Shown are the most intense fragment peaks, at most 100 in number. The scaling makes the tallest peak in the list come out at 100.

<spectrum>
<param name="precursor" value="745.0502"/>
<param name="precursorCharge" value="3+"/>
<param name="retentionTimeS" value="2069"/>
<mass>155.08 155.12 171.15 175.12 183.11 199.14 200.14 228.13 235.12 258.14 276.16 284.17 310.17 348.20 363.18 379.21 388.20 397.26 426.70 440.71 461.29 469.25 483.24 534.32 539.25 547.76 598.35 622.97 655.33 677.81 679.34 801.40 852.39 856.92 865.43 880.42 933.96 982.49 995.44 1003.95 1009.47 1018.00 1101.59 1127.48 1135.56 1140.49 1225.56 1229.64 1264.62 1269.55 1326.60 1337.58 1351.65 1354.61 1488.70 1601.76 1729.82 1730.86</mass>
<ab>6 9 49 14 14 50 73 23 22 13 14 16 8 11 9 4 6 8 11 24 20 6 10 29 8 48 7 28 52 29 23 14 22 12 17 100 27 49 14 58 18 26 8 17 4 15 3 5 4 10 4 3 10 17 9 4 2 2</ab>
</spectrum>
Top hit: VVAPHQLHSEANERLFEEK (prob. 99%)
Modifications: none
Chemical formula: C98H153N29O31
Calculated mass: 2232.1287 Da
Share of listed intensity explained: 32%
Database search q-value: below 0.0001
Observed mass: 2232.129 Da
Fragment assignments:
276.16 y2
1135.56 y9
1264.62 y10
1351.65 y11
1488.70 y12
801.40 y13 2+
865.43 y14 2+
933.96 y15 2+
982.49 y16 2+
655.33 y16 3+
1018.00 y17 2+
199.14 b2
258.14 y2-H2O
856.92 y14-NH3 2+
171.15 a2
363.18 int PHQ
379.21 int HQL
Likely co-fragmented peptide: NLSEDRHLEMEPANSSNYK, charge 3, m/z 745.34; its peaks: b2 228.13, y2 310.17, b7 852.39, y8 880.42, y10 1140.49, b10 1225.56, y11 1269.55, b11 1354.61

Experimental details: Sample source (organism): Mus musculus. The digestion used trypsin. Recorded with HCD fragmentation (instrument: Q Exactive HF-X).